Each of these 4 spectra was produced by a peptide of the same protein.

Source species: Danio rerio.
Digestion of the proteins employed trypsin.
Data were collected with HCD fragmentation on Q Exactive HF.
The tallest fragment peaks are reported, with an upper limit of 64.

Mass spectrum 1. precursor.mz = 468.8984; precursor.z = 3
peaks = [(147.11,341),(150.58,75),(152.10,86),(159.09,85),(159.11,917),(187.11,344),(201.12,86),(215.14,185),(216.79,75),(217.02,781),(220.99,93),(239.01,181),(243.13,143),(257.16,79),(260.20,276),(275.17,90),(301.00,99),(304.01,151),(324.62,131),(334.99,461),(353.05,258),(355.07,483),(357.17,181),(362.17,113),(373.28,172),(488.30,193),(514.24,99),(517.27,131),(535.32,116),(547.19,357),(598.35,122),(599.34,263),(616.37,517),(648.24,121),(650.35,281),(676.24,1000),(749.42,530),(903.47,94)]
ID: C(+57.02)RDDEIQDILK (prob. 0.99)
Marked peaks:
y1: 147.11
y2: 260.20
int IQD: 357.17
y3: 373.28
y4: 488.30
b4: 547.19
y5-H2O: 598.35
y5-NH3: 599.34
y5: 616.37
a5: 648.24
b5: 676.24

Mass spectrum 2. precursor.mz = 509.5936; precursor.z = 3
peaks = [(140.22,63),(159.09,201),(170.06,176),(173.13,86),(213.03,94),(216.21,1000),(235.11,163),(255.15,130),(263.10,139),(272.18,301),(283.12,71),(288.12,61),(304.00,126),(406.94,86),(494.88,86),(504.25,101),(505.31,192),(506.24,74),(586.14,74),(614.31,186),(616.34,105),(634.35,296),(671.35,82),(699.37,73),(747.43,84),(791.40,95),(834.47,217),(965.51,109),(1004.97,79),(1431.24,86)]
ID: WIDFMSLETTRK (prob. 0.99)
Marked peaks:
imm. W: 159.09
a2: 272.18
y4: 505.31
y10 2+: 614.31
y5-H2O: 616.34
y5: 634.35
y6: 747.43
y7: 834.47
y8: 965.51

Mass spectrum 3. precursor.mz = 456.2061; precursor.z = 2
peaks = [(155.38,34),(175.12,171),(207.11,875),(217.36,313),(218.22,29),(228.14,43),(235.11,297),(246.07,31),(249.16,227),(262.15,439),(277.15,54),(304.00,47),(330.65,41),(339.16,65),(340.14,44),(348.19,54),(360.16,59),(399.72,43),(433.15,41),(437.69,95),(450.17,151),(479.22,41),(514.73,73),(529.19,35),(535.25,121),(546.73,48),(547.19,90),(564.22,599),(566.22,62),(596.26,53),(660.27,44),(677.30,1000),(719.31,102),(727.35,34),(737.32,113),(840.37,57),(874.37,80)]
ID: AYLNC(+57.02)DR (prob. 0.99)
Marked peaks:
y1: 175.12
a2: 207.11
int LN: 228.14
b2: 235.11
int YL-CO: 249.16
int YL: 277.15
y5 2+: 339.16
b3: 348.19
y3-NH3: 433.15
y3: 450.17
y4-NH3: 547.19
y4: 564.22
y5-NH3: 660.27
y5: 677.30
y6: 840.37

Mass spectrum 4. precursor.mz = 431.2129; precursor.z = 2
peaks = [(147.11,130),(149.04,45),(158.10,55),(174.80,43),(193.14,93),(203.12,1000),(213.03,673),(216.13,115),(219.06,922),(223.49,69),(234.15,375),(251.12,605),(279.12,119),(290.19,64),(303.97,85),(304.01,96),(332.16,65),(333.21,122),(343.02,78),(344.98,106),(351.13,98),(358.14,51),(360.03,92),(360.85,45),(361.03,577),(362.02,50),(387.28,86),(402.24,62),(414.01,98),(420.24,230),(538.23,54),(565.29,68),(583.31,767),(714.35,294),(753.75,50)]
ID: FMYSVSK (prob. 0.99)
Marked peaks:
y1: 147.11
y2-H2O: 216.13
y2: 234.15
a2: 251.12
b2: 279.12
y3: 333.21
y4-H2O: 402.24
y4: 420.24
y5-H2O: 565.29
y5: 583.31
y6: 714.35

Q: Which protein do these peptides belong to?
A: Rod cGMP-specific 3',5'-cyclic phosphodiesterase subunit beta isoform X1 (pde6b, A0AC58IAR7).

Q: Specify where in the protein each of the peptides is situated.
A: AYLNCDR (267-273), CRDDEIQDILK (459-469), FMYSVSK (544-550), WIDFMSLETTRK (696-707).

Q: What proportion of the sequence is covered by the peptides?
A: Covered: 37 of 912 residues = 4%.